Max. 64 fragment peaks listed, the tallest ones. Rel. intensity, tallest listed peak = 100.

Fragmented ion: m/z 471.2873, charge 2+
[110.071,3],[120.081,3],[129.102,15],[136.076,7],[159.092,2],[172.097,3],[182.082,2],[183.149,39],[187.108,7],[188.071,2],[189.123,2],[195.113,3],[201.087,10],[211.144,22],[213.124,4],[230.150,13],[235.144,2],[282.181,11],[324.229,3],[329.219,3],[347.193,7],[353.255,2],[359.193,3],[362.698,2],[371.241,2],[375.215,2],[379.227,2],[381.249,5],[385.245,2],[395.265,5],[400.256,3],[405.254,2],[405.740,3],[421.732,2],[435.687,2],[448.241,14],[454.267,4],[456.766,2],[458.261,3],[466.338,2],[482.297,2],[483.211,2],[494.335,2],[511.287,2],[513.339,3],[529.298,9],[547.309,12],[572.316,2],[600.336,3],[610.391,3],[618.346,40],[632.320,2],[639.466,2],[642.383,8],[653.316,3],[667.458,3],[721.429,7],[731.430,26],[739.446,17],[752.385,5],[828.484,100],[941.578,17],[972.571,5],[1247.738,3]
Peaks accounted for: 183.149: a2, 201.087: y2-H2O, 211.144: b2, 230.150: internal-TK, 282.181: internal-PLA, 324.229: b3, 329.219: internal-VTK, 347.193: y3, 359.193: internal-TKE, 381.249: internal-PLAV, 385.245: internal-LAVT, 395.265: b4, 400.256: internal-AVTK, 405.740: y8-H2O^2, 448.241: y4, 458.261: internal-VTKE, 466.338: a5, 482.297: internal-PLAVT, 494.335: b5, 529.298: y5-H2O, 547.309: y5, 600.336: y6-H2O, 610.391: internal-PLAVTK, 618.346: y6, 731.430: y7, 828.484: y8
Likeliest peptide: LPLAVTKEA
ID confidence: firm
Theoretical neutral mass: 940.5593 Da | Precursor error: +0.8 ppm | Intensity explained: 69% | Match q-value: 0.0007 | Protein: Neurobeachin-like protein 2 (NBEAL2, Q6ZNJ1) | Position in protein: 1874-1882 | Neutral mass: 940.560 Da | Order taken from the database: K7-A9

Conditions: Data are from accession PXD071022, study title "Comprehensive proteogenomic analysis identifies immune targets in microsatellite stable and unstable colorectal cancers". The material is from Homo sapiens. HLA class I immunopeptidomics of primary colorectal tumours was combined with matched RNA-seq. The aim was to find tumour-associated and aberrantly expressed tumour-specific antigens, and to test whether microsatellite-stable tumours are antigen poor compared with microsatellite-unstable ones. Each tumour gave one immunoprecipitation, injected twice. The sample: material: primary tumor tissue (colon); clinical group: colorectal adenocarcinoma; extract: HLA class I peptides (W6/32 immunoprecipitation). Undigested sample; no protease applied. Which instrument? Orbitrap Ascend.